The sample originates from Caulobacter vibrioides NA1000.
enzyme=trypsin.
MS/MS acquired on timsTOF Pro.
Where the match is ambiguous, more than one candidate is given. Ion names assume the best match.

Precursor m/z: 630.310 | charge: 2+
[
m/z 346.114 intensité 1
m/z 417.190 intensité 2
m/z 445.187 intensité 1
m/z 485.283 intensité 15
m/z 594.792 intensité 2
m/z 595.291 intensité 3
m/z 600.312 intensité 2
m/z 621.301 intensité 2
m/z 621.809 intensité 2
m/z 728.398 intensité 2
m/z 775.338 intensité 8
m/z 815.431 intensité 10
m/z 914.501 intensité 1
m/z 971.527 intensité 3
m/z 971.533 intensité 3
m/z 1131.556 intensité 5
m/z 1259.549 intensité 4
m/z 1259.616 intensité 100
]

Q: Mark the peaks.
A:
485.283  y5
600.312  y6 +D
728.398  y7 +K
815.431  y8 +S
914.501  y9 +V
971.527  y10 +G
1131.556  y11 +C[Carbamidomethyl]
594.792  y12 2+ +G
346.114  b4
445.187  b5 +V
775.338  b8 +SKD
417.190  a5
621.301  precursor-H2O 2+
621.809  precursor-NH3 2+
1259.616  precursor
595.291  y12 2+ isotope

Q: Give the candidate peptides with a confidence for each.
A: AGC[Carbamidomethyl]GVSKDPAAAR
Est. probability: 0.99
Other possibilities: nothing close

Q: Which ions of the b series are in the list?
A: b4, b5 and b8.

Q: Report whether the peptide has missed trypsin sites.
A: 1, C-terminal to K7.

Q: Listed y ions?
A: y5, y6, y7, y8, y9, y10, y11 and y12.

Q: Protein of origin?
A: peptidoglycan lytic exotransglycosylase (CCNA_03856, A0A0H3CDC9), residues 84 to 96.